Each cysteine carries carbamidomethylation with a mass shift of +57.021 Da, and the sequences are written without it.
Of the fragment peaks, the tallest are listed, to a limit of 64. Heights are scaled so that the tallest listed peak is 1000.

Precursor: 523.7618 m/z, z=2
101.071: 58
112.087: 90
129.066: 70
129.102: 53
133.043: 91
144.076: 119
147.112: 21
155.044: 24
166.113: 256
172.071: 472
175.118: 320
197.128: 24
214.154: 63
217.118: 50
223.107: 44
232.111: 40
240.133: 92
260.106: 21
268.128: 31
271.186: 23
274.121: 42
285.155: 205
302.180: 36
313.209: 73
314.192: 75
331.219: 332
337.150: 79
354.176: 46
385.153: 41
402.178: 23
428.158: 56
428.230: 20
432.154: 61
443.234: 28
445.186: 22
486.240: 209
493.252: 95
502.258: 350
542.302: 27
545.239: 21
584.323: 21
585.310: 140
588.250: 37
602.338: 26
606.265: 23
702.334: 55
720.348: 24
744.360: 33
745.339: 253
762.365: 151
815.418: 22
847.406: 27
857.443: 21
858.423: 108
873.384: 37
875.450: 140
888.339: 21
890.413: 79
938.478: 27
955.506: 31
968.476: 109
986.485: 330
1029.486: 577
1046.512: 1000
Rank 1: (carb)-QICVGDRR
Confidence: fairly confident
Modified residues: carbamylation on the N-terminus; Precursor error: +0.3 ppm; Intensity explained: 58%; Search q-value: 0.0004; Organism: Homo sapiens; Order taken from the database: V4-D6
Fragment ions:
101.071: 58 <Imm-Q>
112.087: 90 <Imm-R-NH3>
129.066: 70 <unassigned>
129.102: 53 <unassigned>
133.043: 91 <Imm-C(cam)>
144.076: 119 <a1>
147.112: 21 <unassigned>
155.044: 24 <unassigned>
166.113: 256 <unassigned>
172.071: 472 <b1>
175.118: 320 <y1>
197.128: 24 <unassigned>
214.154: 63 <unassigned>
217.118: 50 <unassigned>
223.107: 44 <unassigned>
232.111: 40 <unassigned>
240.133: 92 <unassigned>
260.106: 21 <unassigned>
268.128: 31 <b2-NH3>
271.186: 23 <unassigned>
274.121: 42 <unassigned>
285.155: 205 <b2>
302.180: 36 <unassigned>
313.209: 73 <y2-H2O>
314.192: 75 <y2-NH3>
331.219: 332 <y2>
337.150: 79 <unassigned>
354.176: 46 <unassigned>
385.153: 41 <unassigned>
402.178: 23 <unassigned>
428.158: 56 <b3-NH3>
428.230: 20 <unassigned>
432.154: 61 <int(CVGD)>
443.234: 28 <unassigned>
445.186: 22 <b3>
486.240: 209 <y4-NH3>
493.252: 95 <unassigned>
502.258: 350 <unassigned>
542.302: 27 <unassigned>
545.239: 21 <unassigned>
584.323: 21 <y5-H2O>
585.310: 140 <y5-NH3>
588.250: 37 <unassigned>
602.338: 26 <y5>
606.265: 23 <unassigned>
702.334: 55 <unassigned>
720.348: 24 <unassigned>
744.360: 33 <y6-H2O>
745.339: 253 <y6-NH3>
762.365: 151 <y6>
815.418: 22 <unassigned>
847.406: 27 <unassigned>
857.443: 21 <y7-H2O>
858.423: 108 <y7-NH3>
873.384: 37 <unassigned>
875.450: 140 <y7>
888.339: 21 <unassigned>
890.413: 79 <unassigned>
938.478: 27 <unassigned>
955.506: 31 <unassigned>
968.476: 109 <unassigned>
986.485: 330 <unassigned>
1029.486: 577 <unassigned>
1046.512: 1000 <parent>

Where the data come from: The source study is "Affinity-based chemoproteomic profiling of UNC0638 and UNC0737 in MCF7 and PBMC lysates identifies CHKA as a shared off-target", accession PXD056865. Sample organism: Homo sapiens. Experimental condition: strain: peripheral blood mononuclear cells; material: whole cell lysate; extract: affinity pull-down on immobilised UNC0965 (biotinylated UNC0638). Cleaved with trypsin. Spectra were acquired on Q Exactive. Processing: isotope clusters collapsed and converted to charge 1; other peaks left as measured.